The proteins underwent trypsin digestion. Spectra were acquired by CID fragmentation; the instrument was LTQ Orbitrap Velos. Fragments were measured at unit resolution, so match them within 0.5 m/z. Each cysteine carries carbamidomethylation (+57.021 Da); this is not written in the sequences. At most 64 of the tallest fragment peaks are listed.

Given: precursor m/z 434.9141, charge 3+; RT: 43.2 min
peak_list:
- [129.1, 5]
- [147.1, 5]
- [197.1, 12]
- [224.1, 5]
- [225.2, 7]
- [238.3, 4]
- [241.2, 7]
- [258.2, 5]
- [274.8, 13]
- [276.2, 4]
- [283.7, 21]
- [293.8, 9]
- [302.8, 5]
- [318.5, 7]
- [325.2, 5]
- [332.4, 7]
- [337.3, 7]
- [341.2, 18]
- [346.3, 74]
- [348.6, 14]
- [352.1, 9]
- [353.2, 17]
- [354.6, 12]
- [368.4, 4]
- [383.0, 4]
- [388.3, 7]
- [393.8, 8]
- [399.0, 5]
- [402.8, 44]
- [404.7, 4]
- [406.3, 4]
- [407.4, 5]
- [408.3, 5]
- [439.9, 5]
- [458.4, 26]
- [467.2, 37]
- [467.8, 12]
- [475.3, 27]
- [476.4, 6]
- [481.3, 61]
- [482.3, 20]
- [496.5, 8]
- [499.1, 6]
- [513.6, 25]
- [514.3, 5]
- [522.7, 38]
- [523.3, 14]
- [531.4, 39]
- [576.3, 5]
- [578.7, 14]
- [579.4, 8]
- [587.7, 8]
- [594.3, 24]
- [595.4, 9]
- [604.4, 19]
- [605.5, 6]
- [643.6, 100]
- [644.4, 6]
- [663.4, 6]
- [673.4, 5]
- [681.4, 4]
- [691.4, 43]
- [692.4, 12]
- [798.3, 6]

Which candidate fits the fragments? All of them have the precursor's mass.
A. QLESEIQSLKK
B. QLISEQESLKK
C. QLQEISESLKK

Option C. How many b and y ions match? 10 for A, 10 for B and 15 for C.

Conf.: 99%
Peak identities: 346.3: y6++, 481.3: b4-H2O, 402.8: y7++, 691.4: y6, 531.4: y9++, 467.2: y8++, 475.3: y4, 458.4: b8++ or y8-H2O++, 594.3: b5-H2O, 482.3: b4-H2O 13C, 604.4: y5, 341.2: b6-H2O++, 353.2: b3-NH3, 692.4: y6 13C, 354.6: y9+++, 293.8: y5-H2O++, 595.4: b5-H2O 13C, 352.1: b3-H2O, 393.8: y7-H2O++, 587.7: y10++, 388.3: y3, 605.5: y5 13C, 499.1: b4, 476.4: y4 13C, 224.1: b2-H2O, 147.1: y1, 302.8: y5++, 258.2: y2-NH3, 681.4: b6-H2O